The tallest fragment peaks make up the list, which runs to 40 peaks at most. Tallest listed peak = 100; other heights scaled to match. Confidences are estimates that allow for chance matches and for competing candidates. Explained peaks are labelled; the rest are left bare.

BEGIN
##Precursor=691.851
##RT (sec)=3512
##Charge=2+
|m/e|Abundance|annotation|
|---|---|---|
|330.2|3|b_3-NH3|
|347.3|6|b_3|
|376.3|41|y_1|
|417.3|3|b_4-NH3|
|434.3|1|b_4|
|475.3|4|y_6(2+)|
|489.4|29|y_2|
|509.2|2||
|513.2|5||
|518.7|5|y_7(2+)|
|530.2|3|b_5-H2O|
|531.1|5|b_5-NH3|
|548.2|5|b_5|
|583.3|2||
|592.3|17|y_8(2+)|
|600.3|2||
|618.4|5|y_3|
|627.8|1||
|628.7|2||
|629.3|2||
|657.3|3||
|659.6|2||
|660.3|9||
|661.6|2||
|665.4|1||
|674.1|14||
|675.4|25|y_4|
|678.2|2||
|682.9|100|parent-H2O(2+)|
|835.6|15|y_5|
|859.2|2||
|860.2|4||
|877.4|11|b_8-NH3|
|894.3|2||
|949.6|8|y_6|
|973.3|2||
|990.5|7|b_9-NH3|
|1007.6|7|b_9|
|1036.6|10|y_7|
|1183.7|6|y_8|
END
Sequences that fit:
* QAFSNC[+57.0215]GEIK[+229.1629] [near certain]
Modifications: carbamidomethylation on C6 and a TMT 6/10/11-plex tag on K10
Chemical formula: C56[13C]4H96N15[15N]O19S
Theoretical neutral mass: 1381.6863 Da
Bond coverage: 8 of 9
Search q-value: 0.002
From protein: Nucleolin S homeolog (PAPYR_8034, A0ABQ8UBH7)
Observed mass: 1381.687 Da
Residues whose order the peaks leave open: Q1-A2

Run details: Origin (species): Paratrimastix pyriformis. Sample details: material: cells; tmt channels: differential centrifugation subcellular fractions (LOPIT). The digestion used trypsin. MS instrument: Orbitrap Fusion | fragmentation: CID. MS2 resolution: low (0.5 m/z tolerance).